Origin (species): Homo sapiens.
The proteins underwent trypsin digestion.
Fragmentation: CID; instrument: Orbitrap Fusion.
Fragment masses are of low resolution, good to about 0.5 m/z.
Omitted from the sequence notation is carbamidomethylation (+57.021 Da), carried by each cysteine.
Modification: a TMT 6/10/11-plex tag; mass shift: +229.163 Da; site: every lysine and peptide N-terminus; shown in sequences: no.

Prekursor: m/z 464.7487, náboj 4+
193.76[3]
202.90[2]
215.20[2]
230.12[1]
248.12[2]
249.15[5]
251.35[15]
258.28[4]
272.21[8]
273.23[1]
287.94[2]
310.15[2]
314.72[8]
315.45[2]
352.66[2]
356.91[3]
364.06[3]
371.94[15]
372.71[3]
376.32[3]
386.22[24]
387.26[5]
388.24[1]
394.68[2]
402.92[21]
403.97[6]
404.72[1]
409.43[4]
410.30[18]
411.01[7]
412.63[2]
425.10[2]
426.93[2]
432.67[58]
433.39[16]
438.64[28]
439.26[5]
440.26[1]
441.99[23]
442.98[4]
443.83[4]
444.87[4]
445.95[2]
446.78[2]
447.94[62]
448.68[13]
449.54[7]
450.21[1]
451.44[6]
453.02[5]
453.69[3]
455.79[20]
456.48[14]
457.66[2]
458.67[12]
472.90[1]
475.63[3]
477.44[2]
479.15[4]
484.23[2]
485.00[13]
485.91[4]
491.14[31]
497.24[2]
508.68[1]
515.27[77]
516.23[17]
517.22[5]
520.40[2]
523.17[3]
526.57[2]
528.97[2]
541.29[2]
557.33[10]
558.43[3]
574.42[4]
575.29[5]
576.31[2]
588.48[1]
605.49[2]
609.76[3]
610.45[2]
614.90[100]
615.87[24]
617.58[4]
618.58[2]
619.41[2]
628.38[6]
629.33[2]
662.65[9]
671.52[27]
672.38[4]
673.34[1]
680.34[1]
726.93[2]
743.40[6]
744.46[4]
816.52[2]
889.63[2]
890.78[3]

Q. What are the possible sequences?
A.
  KGCPPDDIENPR (0.99)

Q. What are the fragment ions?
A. {"272.21": "y2", "314.72": "y5++", "386.22": "y3", "387.26": "y3 13C", "402.92": "b3++", "515.27": "y4", "516.23": "y4 13C", "557.33": "b6++", "614.90": "b7++", "628.38": "y5", "629.33": "y5 13C", "662.65": "b8-H2O++", "671.52": "b8++", "743.40": "y6"}

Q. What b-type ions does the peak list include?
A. b3, b6, b7 and b8.

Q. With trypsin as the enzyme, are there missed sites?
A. 1 (after K1).

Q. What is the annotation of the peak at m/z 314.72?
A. You are looking at y5++ at m/z 314.72, which corresponds to the last 5 residues (IENPR), charge 2+.

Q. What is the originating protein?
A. Integrin beta-1 (ITGB1, P05556), residues 73 to 84.